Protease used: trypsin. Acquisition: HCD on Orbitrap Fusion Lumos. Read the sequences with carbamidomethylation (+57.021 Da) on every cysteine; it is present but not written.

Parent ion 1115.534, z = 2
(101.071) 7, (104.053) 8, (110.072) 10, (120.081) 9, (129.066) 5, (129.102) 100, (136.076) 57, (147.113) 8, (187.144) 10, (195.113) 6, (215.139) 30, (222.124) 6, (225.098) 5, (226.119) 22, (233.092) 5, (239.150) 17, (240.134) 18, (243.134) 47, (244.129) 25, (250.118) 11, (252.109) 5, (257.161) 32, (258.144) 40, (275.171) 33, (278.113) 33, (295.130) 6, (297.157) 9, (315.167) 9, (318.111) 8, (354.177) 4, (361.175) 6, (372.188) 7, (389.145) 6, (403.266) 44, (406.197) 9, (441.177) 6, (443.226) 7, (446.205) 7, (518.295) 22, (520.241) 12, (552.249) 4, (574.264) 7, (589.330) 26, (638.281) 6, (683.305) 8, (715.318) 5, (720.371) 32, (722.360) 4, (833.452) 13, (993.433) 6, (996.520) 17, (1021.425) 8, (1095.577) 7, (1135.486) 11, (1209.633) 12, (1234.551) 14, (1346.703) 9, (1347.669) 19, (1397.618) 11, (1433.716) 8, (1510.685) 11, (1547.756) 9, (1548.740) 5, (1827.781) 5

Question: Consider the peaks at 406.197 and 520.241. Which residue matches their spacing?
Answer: The residue matching the gap of 114.044 is asparagine (N), residue mass 114.043.

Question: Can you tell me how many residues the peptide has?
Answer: Peptide length = 18 residues.

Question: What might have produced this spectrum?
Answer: LEYNYNSHNVYIMADKQK (very strong, 99%)

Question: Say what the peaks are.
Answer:
ion	m/z
y1	147.113
y2	275.171
y3	403.266
y4	518.295
y5	589.330
y6	720.371
y7	833.452
y8	996.520
y9	1095.577
y10	1209.633
y11	1346.703
y12	1433.716
y13	1547.756
b2	243.134
b3	406.197
b4	520.241
b5	683.305
b8	1021.425
b9	1135.486
b10	1234.551
b11	1397.618
b12	1510.685
b15	1827.781
y1-H2O	129.102
y2-H2O	257.161
y2-NH3	258.144
a2	215.139
internal SH	225.098
internal DK	244.129
internal YN-CO	250.118
internal HN	252.109
internal YN	278.113
internal ADK	315.167
internal MAD	318.111
internal DKQ	372.188
internal YNY	441.177
internal ADKQ	443.226
internal MADK	446.205
Imm-Q	101.071
Imm-M	104.053
Imm-H	110.072
Imm-Y	136.076

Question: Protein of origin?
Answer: Green fluorescent protein (GFP, P42212, Aequorea victoria), residues 141 to 158.

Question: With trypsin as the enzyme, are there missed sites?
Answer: Total missed: 1 (after K16).

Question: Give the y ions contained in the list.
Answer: y1, y2, y3, y4, y5, y6, y7, y8, y9, y10, y11, y12 and y13.